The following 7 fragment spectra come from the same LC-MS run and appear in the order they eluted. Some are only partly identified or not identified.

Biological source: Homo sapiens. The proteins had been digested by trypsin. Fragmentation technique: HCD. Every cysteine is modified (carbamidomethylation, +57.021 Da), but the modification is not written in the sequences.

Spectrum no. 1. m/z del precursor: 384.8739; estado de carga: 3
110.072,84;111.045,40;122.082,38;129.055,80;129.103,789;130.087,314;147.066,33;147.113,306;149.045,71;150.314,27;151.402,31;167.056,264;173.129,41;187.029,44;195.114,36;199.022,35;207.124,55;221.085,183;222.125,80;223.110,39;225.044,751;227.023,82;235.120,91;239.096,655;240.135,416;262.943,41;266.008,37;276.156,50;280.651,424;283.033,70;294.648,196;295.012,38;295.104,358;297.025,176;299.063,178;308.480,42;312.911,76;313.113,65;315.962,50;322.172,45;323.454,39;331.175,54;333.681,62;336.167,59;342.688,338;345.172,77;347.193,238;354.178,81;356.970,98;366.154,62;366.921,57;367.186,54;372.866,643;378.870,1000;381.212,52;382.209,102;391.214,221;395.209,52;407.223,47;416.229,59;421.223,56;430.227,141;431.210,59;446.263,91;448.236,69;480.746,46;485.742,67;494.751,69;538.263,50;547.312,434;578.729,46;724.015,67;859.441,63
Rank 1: EKNPHTVAEK
Probability: 0.99
Source protein: Protein FAM200C (FAM200C, Q8IZ13)
Peaks accounted for: 110.072 (Imm-H), 129.103 (y1-H2O), 130.087 (y1-NH3), 147.113 (y1), 207.124 (PH-CO internal), 235.120 (PH internal), 240.135 (b2-H2O), 276.156 (y2), 294.648 (b5-H2O^2), 333.681 (y6-H2O^2), 336.167 (PHT internal), 342.688 (y6^2), 345.172 (b6-H2O^2), 347.193 (y3), 354.178 (b6^2), 378.870 (precursor-H2O^3), 382.209 (y7-H2O^2), 391.214 (y7^2), 430.227 (b8-H2O^2), 446.263 (y4), 448.236 (y8^2), 494.751 (b9-H2O^2), 547.312 (y5), 859.441 (b8-H2O)

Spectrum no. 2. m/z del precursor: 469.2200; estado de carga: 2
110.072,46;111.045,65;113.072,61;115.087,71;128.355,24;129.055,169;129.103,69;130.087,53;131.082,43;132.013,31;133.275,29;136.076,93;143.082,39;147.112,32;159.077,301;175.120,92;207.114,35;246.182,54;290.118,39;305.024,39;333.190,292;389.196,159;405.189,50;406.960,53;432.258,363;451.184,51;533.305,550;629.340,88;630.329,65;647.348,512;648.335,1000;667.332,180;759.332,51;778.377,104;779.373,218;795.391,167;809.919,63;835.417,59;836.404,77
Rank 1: TGMN(deam)TVSAR
Probability: 0.80
Other contenders: TGMNTVSAR via the M+1 peak (0.10)
Source protein: Protein FAM200C (FAM200C, Q8IZ13)
Peaks accounted for for the leading candidate: 131.082 (a2), 159.077 (b2), 175.120 (y1), 290.118 (b3), 333.190 (y3), 432.258 (y4), 533.305 (y5), 648.335 (y6), 779.373 (y7)

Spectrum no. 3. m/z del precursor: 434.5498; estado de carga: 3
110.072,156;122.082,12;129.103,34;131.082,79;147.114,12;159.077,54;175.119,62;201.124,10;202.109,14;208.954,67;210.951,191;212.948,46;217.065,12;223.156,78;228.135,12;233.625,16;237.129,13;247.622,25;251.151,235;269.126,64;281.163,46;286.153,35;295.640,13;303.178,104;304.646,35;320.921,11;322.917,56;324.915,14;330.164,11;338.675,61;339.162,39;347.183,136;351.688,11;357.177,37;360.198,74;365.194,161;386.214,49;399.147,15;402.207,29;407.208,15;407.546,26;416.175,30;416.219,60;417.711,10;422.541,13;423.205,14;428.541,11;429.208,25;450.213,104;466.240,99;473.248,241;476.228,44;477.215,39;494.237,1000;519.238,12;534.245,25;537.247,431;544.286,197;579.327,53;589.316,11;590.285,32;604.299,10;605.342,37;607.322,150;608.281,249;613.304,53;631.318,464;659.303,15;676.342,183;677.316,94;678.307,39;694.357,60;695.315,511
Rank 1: HLNELSASM(ox)QR
Probability: 0.99
Source protein: Protein FAM200C (FAM200C, Q8IZ13)
Peaks accounted for: 110.072 (Imm-H), 131.082 (SA-CO internal), 159.077 (SA internal), 175.119 (y1), 201.124 (LS internal), 223.156 (a2), 228.135 (LN internal), 237.129 (y4-CH4SO^2), 247.622 (b4^2), 251.151 (b2), 269.126 (y4^2), 286.153 (y2-NH3), 295.640 (y5-H2O^2), 303.178 (y2), 304.646 (y5^2), 330.164 (ELS internal), 338.675 (b6-H2O^2), 347.183 (b3-H2O), 357.177 (LNE internal), 365.194 (b3), 386.214 (y3-CH4SO), 417.711 (b8-H2O^2), 428.541 (precursor-H2O^3), 450.213 (y3), 466.240 (a4), 473.248 (y4-CH4SO), 476.228 (b4-H2O), 477.215 (b4-NH3), 494.237 (b4), 519.238 (y4-H2O), 537.247 (y4), 544.286 (y5-CH4SO), 579.327 (a5), 589.316 (b5-H2O), 607.322 (b5), 608.281 (y5), 631.318 (y6-CH4SO), 676.342 (b6-H2O), 694.357 (b6), 695.315 (y6)

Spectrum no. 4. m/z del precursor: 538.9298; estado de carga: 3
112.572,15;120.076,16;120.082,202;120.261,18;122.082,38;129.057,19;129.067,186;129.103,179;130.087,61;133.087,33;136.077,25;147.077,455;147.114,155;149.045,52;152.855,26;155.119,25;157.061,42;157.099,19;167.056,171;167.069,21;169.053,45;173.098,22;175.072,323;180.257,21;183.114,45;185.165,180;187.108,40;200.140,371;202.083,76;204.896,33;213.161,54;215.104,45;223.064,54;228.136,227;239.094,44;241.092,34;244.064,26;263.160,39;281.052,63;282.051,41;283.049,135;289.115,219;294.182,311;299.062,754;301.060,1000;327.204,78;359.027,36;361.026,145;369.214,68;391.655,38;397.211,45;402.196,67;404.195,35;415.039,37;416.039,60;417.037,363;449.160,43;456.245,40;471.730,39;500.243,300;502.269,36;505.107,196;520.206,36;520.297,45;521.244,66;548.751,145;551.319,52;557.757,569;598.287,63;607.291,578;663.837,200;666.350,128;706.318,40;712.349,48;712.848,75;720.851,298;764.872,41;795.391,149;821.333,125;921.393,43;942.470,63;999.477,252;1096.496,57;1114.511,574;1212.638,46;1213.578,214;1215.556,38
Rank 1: SSNLVDGFEN(deam)KEFK
Probability: 0.99
Source protein: Protein FAM200C (FAM200C, Q8IZ13)
Peaks accounted for: 120.082 (Imm-F), 129.103 (y1-H2O), 130.087 (y1-NH3), 147.077 (a2), 147.114 (y1), 157.061 (b2-H2O), 175.072 (b2), 185.165 (LV-CO internal), 187.108 (VD-CO internal), 200.140 (NL-CO internal), 202.083 (SN internal), 213.161 (LV internal), 215.104 (VD internal), 228.136 (NL internal), 289.115 (b3), 294.182 (y2), 327.204 (NLV internal), 402.196 (b4), 471.730 (y7^2), 500.243 (y8^2), 548.751 (y9-H2O^2), 551.319 (y4), 557.757 (y9^2), 598.287 (b6-H2O), 607.291 (y10^2), 663.837 (y11^2), 666.350 (y5), 712.349 (y12-NH3^2), 712.848 (y12-NH3^2+i), 720.851 (y12^2), 795.391 (y6), 942.470 (y7), 999.477 (y8), 1096.496 (y9-H2O), 1114.511 (y9), 1213.578 (y10)

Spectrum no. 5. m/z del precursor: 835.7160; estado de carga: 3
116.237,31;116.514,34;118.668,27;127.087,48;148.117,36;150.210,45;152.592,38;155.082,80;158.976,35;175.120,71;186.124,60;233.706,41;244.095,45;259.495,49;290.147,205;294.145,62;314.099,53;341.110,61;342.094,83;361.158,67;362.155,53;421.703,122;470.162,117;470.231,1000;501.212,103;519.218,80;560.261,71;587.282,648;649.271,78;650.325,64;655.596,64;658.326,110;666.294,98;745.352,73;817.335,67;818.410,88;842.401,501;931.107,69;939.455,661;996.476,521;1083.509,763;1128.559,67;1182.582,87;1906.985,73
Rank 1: (carb)-NVMSAFGLTDDQ(deam)VSGPPSAPAEDR
Probability: 0.45
Other contenders: (carb)-N(deam)VMSAFGLTDDQVSGPPSAPAEDR (0.35); (carb)-NVMSAFGLTDDQVSGPPSAPAEDR via the M+1 peak (0.05)
Source protein: Protein TFG (TFG, Q92734)
Peaks accounted for for the leading candidate: 127.087 (GP-CO internal), 155.082 (GP internal), 175.120 (y1), 290.147 (y2), 294.145 (y5^2), 421.703 (y8^2), 470.231 (y9^2), 587.282 (y5), 745.352 (y7), 842.401 (y8), 939.455 (y9), 996.476 (y10), 1083.509 (y11), 1182.582 (y12)

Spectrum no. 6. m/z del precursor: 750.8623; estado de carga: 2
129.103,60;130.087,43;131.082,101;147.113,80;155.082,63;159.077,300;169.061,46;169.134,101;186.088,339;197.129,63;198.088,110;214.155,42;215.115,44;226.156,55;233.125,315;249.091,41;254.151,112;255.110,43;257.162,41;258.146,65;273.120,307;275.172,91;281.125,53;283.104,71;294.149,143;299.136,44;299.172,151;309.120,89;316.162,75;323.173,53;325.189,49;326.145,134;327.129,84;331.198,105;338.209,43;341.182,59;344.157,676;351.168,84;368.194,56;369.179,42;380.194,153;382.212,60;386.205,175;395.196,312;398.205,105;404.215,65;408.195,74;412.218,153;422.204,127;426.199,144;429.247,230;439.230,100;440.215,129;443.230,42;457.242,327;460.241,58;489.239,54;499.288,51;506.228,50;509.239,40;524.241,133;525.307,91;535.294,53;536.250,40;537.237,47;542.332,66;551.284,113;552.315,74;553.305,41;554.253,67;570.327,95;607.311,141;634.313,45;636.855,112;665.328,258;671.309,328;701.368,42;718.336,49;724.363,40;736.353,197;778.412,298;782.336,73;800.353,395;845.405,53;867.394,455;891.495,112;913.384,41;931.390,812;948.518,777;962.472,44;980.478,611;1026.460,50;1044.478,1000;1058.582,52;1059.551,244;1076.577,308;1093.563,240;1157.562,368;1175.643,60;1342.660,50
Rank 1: ASGQILMEFETM(ox)K
Probability: 0.99
Source protein: Protein FAM200C (FAM200C, Q8IZ13)
Peaks accounted for: 129.103 (y1-H2O), 130.087 (y1-NH3), 131.082 (a2), 147.113 (y1), 159.077 (b2), 186.088 (GQ internal), 198.088 (b3-H2O), 249.091 (TM(ox) internal), 255.110 (SGQ-H2O internal), 273.120 (SGQ internal), 294.149 (y2), 299.172 (GQI internal), 316.162 (a4), 326.145 (b4-H2O), 327.129 (b4-NH3), 331.198 (y3-CH4SO), 344.157 (b4), 386.205 (SGQI internal), 395.196 (y3), 429.247 (a5), 439.230 (b5-H2O), 440.215 (b5-NH3), 457.242 (b5), 460.241 (y4-CH4SO), 506.228 (y4-H2O), 524.241 (y4), 542.332 (a6), 552.315 (b6-H2O), 553.305 (b6-NH3), 570.327 (b6), 607.311 (y5-CH4SO), 634.313 (y10-H2O^2), 671.309 (y5), 701.368 (b7), 736.353 (y6-CH4SO), 782.336 (y6-H2O), 800.353 (y6), 867.394 (y7-CH4SO), 913.384 (y7-H2O), 931.390 (y7), 980.478 (y8-CH4SO), 1026.460 (y8-H2O), 1044.478 (y8), 1093.563 (y9-CH4SO), 1157.562 (y9)

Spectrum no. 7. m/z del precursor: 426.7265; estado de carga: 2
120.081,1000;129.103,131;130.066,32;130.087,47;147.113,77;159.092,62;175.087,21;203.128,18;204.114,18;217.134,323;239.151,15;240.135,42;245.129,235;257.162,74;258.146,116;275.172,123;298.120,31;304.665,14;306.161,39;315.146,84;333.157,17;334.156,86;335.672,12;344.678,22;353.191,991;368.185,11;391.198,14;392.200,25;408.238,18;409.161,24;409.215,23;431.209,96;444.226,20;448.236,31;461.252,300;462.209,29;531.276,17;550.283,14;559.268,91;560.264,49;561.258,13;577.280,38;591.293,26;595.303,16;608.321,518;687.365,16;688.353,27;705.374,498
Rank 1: FPFWQK
Probability: 0.99
Source protein: Protein FAM200C (FAM200C, Q8IZ13)
Peaks accounted for: 120.081 (Imm-F), 129.103 (y1-H2O), 130.087 (y1-NH3), 147.113 (y1), 159.092 (Imm-W), 217.134 (a2), 245.129 (b2), 257.162 (y2-H2O), 258.146 (y2-NH3), 275.172 (y2), 304.665 (y4^2), 306.161 (FW-CO internal), 315.146 (WQ internal), 334.156 (FW internal), 344.678 (y5-NH3^2), 353.191 (y5^2), 392.200 (b3), 431.209 (PFW internal), 444.226 (y3-NH3), 461.252 (y3), 559.268 (PFWQ internal), 560.264 (b4-H2O), 591.293 (y4-NH3), 608.321 (y4), 688.353 (y5-NH3), 705.374 (y5)